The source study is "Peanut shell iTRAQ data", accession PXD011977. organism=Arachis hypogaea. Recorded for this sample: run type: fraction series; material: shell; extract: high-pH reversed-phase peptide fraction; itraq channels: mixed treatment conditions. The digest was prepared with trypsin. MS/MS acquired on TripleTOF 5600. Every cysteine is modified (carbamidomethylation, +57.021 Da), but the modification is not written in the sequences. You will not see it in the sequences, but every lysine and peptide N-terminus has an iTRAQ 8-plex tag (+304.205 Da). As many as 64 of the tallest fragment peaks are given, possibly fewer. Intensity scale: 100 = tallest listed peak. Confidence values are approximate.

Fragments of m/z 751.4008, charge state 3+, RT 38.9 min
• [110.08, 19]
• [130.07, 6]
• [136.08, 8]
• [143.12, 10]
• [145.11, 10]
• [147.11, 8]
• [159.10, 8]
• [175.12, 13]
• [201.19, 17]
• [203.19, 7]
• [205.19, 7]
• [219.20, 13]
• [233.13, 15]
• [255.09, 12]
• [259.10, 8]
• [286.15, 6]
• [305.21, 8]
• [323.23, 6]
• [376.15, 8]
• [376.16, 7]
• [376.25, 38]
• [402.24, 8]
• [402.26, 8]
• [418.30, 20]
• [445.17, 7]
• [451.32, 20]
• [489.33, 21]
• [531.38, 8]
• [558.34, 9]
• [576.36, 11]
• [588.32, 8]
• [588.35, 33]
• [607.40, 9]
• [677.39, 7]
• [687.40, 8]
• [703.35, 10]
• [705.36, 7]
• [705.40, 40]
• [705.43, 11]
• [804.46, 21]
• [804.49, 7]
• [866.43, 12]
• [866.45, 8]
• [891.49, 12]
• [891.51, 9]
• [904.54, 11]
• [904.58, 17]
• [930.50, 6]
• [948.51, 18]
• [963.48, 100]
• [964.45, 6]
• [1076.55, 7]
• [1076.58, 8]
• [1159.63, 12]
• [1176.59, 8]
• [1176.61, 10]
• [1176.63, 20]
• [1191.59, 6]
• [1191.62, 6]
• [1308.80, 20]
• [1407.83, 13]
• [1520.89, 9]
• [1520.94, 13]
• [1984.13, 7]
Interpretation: ALSEVSGIDLPYDSVGAVR, very high, 99%
Formula: C92[13C]7H162N25[15N]O33 | Calculated monoisotopic mass: 2251.2003 Da | Share of listed intensity explained: 42% | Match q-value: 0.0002 | Species: Arachis hypogaea | Measured neutral mass: 2251.181 Da | Residues the ladder does not order: G7-I8, Y12-D13, S14-V15, G16-V18
Labelled peaks: 175.12: y1, 402.24: y4, 588.35: y6, 866.43: y8, 963.48: y9, 1076.58: y10, 1191.59: y11, 376.25: b1, 489.33: b2, 576.36: b3, 705.40: b4, 804.49: b5, 891.51: b6, 1176.63: b9, 687.40: b4-H2O, 930.50: b7-H2O, 376.15: internal-PYD, 305.21: cleaved tag